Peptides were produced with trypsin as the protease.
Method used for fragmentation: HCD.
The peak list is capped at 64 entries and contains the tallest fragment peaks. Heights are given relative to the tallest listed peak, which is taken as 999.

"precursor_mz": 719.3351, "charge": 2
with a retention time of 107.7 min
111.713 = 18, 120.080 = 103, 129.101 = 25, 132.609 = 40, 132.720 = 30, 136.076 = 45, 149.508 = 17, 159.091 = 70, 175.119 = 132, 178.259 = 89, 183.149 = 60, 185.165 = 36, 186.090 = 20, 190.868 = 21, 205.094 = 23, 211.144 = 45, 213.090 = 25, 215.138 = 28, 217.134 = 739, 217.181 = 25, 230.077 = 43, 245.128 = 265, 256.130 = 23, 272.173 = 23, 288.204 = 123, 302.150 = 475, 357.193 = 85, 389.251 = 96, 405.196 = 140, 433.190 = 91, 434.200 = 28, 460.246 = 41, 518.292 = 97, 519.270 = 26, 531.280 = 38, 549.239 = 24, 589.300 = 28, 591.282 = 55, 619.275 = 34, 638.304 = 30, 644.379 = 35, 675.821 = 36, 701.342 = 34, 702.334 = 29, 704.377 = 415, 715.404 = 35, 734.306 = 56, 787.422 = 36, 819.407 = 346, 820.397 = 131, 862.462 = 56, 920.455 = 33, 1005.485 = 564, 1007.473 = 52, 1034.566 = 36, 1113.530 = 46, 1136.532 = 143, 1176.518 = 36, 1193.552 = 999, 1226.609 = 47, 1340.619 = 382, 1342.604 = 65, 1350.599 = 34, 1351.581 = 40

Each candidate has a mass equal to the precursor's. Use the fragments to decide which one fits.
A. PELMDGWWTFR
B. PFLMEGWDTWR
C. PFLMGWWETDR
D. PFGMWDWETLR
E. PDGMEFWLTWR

The peptide is PFGMWDWETLR (D). The b and y ions that match come to 2 for A, 4 for B, 4 for C, 15 for D and 4 for E.

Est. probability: 99%
Matched peaks:
120.080 immonium F
159.091 immonium W
175.119 y1
215.138 internal TL
217.134 a2
245.128 b2
288.204 y2
302.150 b3
389.251 y3
405.196 a4
433.190 b4
518.292 y4
591.282 a5
619.275 b5
704.377 y5
734.306 b6
819.407 y6
1005.485 y7
1136.532 y8
1176.518 y9-NH3
1193.552 y9
1340.619 y10